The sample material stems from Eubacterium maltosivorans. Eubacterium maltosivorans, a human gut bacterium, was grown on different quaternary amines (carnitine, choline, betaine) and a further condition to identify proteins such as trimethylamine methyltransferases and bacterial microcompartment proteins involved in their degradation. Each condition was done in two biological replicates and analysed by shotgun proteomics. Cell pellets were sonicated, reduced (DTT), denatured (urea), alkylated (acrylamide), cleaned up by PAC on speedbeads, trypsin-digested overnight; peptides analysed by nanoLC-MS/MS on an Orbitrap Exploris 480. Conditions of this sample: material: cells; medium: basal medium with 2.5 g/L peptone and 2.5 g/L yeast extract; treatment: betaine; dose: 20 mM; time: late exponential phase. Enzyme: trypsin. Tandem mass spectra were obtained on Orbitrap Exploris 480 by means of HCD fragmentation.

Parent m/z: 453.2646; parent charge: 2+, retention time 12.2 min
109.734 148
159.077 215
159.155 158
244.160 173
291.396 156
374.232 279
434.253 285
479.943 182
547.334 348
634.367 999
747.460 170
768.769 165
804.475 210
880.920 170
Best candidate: TGLSLMKR
Estimated probability: 0.99
Other possibilities: none close
Modifications: none
Chemical formula: C38H72N12O11S
Calculated mass: 904.5164 Da
Matched intensity: 68%
Source protein: V-type ATP synthase alpha chain (atpA, A0A4P9CF48)
Location: 282-289
Protein's organism: Eubacterium maltosivorans
Explained peaks: y5 634.367 | y4 547.334 | y3 434.253 | y6 2+ 374.232 | b2 159.077 | y7 804.475 | y6 747.460